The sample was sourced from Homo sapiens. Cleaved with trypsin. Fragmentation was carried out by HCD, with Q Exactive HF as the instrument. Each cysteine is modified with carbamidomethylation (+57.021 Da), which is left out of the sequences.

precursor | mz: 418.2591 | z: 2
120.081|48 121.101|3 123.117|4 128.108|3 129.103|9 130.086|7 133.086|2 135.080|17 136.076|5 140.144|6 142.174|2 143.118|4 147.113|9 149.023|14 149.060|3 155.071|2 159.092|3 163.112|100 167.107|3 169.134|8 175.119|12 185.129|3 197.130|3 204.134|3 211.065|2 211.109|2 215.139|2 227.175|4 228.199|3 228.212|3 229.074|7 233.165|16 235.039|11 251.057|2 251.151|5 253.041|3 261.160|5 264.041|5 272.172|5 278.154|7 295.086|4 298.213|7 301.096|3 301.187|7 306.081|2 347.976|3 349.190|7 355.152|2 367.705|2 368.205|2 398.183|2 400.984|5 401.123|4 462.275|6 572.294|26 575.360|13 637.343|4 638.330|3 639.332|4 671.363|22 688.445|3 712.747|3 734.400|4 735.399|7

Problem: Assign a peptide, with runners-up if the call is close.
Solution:
1. FLLLAMK (almost certain)

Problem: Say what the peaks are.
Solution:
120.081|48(Imm-F) 121.101|3(?) 123.117|4(?) 128.108|3(?) 129.103|9(y1-H2O) 130.086|7(y1-NH3) 133.086|2(?) 135.080|17(?) 136.076|5(?) 140.144|6(?) 142.174|2(?) 143.118|4(?) 147.113|9(y1) 149.023|14(?) 149.060|3(?) 155.071|2(?) 159.092|3(?) 163.112|100(?) 167.107|3(?) 169.134|8(?) 175.119|12(?) 185.129|3(?) 197.130|3(?) 204.134|3(?) 211.065|2(?) 211.109|2(?) 215.139|2(?) 227.175|4(?) 228.199|3(?) 228.212|3(?) 229.074|7(?) 233.165|16(a2) 235.039|11(?) 251.057|2(?) 251.151|5(?) 253.041|3(?) 261.160|5(b2) 264.041|5(?) 272.172|5(?) 278.154|7(y2) 295.086|4(?) 298.213|7(internal LLA) 301.096|3(?) 301.187|7(?) 306.081|2(?) 347.976|3(?) 349.190|7(y3) 355.152|2(?) 367.705|2(?) 368.205|2(?) 398.183|2(?) 400.984|5(?) 401.123|4(?) 462.275|6(y4) 572.294|26(?) 575.360|13(y5) 637.343|4(?) 638.330|3(?) 639.332|4(?) 671.363|22(?) 688.445|3(y6) 712.747|3(?) 734.400|4(?) 735.399|7(?)

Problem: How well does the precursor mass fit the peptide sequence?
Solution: A theoretical m/z of 418.2591 puts the error at -0.1 ppm.

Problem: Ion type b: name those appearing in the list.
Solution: b2.